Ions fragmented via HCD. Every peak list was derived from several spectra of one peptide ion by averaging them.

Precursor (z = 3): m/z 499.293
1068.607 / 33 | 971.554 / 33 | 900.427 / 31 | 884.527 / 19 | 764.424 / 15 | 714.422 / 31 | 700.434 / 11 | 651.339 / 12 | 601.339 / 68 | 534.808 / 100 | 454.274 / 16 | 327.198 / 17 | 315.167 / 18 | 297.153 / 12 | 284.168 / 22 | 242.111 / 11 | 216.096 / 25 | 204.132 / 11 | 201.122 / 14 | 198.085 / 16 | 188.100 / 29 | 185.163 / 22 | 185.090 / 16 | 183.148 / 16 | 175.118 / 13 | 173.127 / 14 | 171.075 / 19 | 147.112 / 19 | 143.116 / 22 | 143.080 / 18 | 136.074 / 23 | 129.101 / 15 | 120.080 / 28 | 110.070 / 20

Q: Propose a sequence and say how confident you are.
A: NTVLPSGLLFVAHK (very high, 99%)

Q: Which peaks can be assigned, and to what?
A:
- 534.808: y(10)++
- 601.339: y(5)+
- 1068.607: y(10)+
- 971.554: y(9)+
- 714.422: y(6)+
- 188.100: a(2)+
- 120.080: F immonium
- 216.096: b(2)+
- 284.168: y(2)+
- 110.070: H immonium
- 884.527: y(8)+
- 147.112: y(1)+
- 315.167: b(3)+
- 454.274: y(4)+
- 198.085: b(2)-H2O+
- 185.090: internal PS
- 129.101: y(1)-H2O+
- 764.424: b(8)-H2O+
- 173.127: internal TV-CO
- 201.122: internal TV
- 297.153: b(3)-H2O+
- 651.339: b(7)-H2O+
- 242.111: internal PSG